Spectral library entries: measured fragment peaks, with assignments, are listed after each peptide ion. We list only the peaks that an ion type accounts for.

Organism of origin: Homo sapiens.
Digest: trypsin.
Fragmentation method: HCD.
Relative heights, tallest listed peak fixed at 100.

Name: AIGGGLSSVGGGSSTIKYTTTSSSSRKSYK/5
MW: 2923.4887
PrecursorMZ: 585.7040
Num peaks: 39
115.050 5 internal GG
129.102 18 y1-H2O+
130.086 3 y1-NH3+
136.075 5 immonium Y
147.112 5 y1+
157.133 55 a2+
159.112 11 internal SV-CO
172.071 5 internal GGG
175.071 3 internal SS
185.128 20 b2+
187.107 4 internal SV
202.082 4 internal GGS
259.104 3 internal GGGS
285.154 6 internal IGGG
356.191 7 b5+
441.281 4 a6+
469.275 5 b6+
538.297 4 b7-H2O+
565.793 4 y10++
616.318 3 y11++
625.328 13 b8-H2O+
642.337 4 y17+++
643.340 8 b8+
666.837 3 y12++
671.345 5 y18+++
690.354 12 y19+++
709.361 20 y20+++
728.368 100 y21+++
748.370 7 y13++
761.390 11 y22+++
790.402 5 y23+++
812.414 10 y14++
819.413 7 y24+++
868.959 4 y15++
869.463 5 y15++ 13C
919.483 4 y16++
962.998 4 y17++
1029.524 4 y9+
1092.049 9 y21++
Conf.: 99%